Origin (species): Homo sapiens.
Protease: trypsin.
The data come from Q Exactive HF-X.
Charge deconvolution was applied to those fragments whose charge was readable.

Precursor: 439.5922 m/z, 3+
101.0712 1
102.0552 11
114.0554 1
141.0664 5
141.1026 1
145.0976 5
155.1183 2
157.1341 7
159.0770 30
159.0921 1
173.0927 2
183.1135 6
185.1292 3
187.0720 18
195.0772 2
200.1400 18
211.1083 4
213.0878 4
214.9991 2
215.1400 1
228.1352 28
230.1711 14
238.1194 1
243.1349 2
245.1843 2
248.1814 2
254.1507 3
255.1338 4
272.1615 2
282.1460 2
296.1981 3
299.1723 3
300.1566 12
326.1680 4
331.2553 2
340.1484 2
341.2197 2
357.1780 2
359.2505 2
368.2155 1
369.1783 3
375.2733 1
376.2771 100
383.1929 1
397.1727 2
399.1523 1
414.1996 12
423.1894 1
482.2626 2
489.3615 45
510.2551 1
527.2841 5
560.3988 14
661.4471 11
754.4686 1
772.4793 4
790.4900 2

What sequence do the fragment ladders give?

The neutral mass is 1315.755 Da for the 3+ precursor at m/z 439.5922.

Series: y; read from: C-terminus; start: water plus a proton (19.018):
y1 376.2771: +357.2593 = K(+229.16)
y2 489.3615: +113.0844 = L/I
y3 560.3988: +71.0373 = A
y4 661.4471: +101.0483 = T
y5 790.4900: +129.0429 = E
MH+ - last y ion: 526.27 = a gap, not read here

Starting from a proton (1.007), the b series reads from the N-terminus:
b(n) 187.0720: +186.0647 = a gap that may be W, or A + D, or E + G (this step gives no order)
b(n) 300.1566: +113.0846 = L/I
b(n) 414.1996: +114.0430 = N
b(n) 527.2841: +113.0845 = L/I

Partial sequence: {186.0647}LNLETALK[TMT6plex]. Read L as L or I.

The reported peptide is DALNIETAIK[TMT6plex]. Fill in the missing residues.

186.0647: DA, 186.064 by calculation
Total: 1315.755 Da calculated, 1315.755 Da from the precursor.

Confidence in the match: 99%
Explained peaks: 102.0552 immonium E, 145.0976 TA-CO internal, 157.1341 AL-CO internal, 159.0770 a(2), 173.0927 TA internal, 185.1292 AL internal, 187.0720 b(2), 200.1400 LN-CO internal, 215.1400 IE-CO internal, 228.1352 LN internal, 230.1711 tag ion, 243.1349 IE internal, 245.1843 y(2)++, 272.1615 a(3), 282.1460 b(3)-H2O, 299.1723 ALN internal, 300.1566 b(3), 341.2197 LNI internal, 357.1780 NIE internal, 359.2505 y(1)-NH3, 376.2771 y(1), 397.1727 b(4)-NH3, 414.1996 b(4), 489.3615 y(2), 510.2551 b(5)-NH3, 527.2841 b(5), 560.3988 y(3), 661.4471 y(4), 772.4793 y(5)-H2O, 790.4900 y(5)